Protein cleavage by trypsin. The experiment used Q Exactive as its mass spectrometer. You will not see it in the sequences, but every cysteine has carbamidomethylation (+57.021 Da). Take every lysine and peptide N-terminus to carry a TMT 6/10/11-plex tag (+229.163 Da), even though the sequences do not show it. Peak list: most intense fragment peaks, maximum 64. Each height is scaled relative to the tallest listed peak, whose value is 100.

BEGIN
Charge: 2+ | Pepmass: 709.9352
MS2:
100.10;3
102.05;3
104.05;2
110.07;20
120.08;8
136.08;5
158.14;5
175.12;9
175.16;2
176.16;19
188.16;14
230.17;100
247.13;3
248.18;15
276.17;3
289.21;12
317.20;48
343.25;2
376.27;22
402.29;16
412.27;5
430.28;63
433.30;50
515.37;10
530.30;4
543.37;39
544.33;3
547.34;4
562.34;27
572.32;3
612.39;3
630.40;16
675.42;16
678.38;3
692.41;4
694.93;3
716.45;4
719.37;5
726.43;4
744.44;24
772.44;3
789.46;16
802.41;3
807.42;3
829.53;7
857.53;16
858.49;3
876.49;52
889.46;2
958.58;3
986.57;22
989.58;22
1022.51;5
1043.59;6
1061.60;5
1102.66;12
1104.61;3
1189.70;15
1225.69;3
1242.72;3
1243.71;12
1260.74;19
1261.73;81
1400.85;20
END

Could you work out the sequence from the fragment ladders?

A neutral mass of 1417.856 Da follows from the precursor at m/z 709.9352 with charge 2+.

y ions, from the C-terminus, starting at water plus a proton (19.018):
y1 376.27: +357.25 = K(+229.16)
y2 433.30: +57.03 = G
y3 562.34: +129.04 = E
y4 675.42: +113.08 = L/I
y5 789.46: +114.04 = N
y6 876.49: +87.03 = S
y7 989.58: +113.09 = L/I
y8 1102.66: +113.08 = L/I
Final y -> MH+: 316.20 = S with the terminal +229.16

b series, N-terminal end first, starting from the mass of a proton (1.007):
b1 317.20: +316.19 = S with the terminal +229.16
b2 430.28: +113.08 = L/I
b3 543.37: +113.09 = L/I
b4 630.40: +87.03 = S
b5 744.44: +114.04 = N
b6 857.53: +113.09 = L/I
b7 986.57: +129.04 = E
b8 1043.59: +57.02 = G
Delta mass, final b ion to full peptide (MH+ minus water): 357.26 = K(+229.16)

For the matched peptide, SLISNLEGK, the calculated mass is 1417.855 Da. The mass differences alone cannot distinguish L from I.

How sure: confident, 99%
Assigned peaks:
cleaved tag	230.17
b2	430.28
y6	876.49
y2	433.30
b1	317.20
b3	543.37
y3	562.34
b5	744.44
b7	986.57
y1	376.27
y7	989.58
y5	789.46
b4	630.40
a2	402.29
b6	857.53
y4	675.42
y8	1102.66
a1	289.21
a3	515.37
a6	829.53
b8	1043.59
b2-18	412.27
b5-18	726.43
a5	716.45
y3-18	544.33
a7	958.58
b4-18	612.39
y5-17	772.44
Imm-E	102.05
y6-18	858.49